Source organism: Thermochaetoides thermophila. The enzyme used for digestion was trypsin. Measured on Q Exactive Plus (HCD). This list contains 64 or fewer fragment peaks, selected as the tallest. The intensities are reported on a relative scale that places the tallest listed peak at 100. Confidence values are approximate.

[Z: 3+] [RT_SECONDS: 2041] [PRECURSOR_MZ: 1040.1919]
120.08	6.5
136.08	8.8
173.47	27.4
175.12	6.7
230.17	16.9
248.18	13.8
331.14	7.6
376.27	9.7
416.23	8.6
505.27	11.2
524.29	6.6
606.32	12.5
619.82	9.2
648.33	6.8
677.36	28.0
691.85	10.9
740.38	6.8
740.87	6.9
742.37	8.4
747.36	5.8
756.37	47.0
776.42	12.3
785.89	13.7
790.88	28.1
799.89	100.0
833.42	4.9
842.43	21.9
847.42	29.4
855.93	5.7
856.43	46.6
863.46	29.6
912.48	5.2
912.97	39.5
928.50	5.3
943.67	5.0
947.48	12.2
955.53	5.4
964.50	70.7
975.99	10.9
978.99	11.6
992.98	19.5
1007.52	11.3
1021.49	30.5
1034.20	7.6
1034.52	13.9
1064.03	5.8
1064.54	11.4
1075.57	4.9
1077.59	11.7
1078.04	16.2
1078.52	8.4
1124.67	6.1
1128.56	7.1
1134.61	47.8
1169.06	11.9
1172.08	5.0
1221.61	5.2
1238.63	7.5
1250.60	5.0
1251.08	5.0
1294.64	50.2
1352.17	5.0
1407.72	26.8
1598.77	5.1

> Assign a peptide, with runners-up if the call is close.
(tmt)-ADRELNFYGSESILC(cam)GITSVATSVSGR, very high

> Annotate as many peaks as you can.
120.08 F immonium | 136.08 Y immonium | 175.12 y_1 | 230.17 whole tag | 331.14 int. LC(cam)G | 416.23 b_2 | 505.27 y_5 | 606.32 y_6 | 619.82 b_8(2+) | 648.33 b_9(2+) | 677.36 y_7 | 691.85 b_10(2+) | 747.36 b_11-H2O(2+) | 756.37 b_11(2+) | 776.42 y_8 | 790.88 b_12-H2O(2+) | 799.89 b_12(2+) | 847.42 b_13-H2O(2+) | 856.43 b_13(2+) | 863.46 y_9 | 912.97 b_14(2+) | 928.50 b_6 | 947.48 y_10-NH3 | 964.50 y_10 | 992.98 b_15(2+) | 1021.49 b_16(2+) | 1034.52 precursor-NH3(3+) | 1075.57 b_7 | 1077.59 y_11 | 1078.04 b_17(2+) | 1128.56 b_18(2+) | 1134.61 y_12 | 1172.08 b_19(2+) | 1221.61 b_20(2+) | 1238.63 b_8 | 1294.64 y_13 | 1352.17 y_25(2+) | 1407.72 y_14 | 1598.77 b_12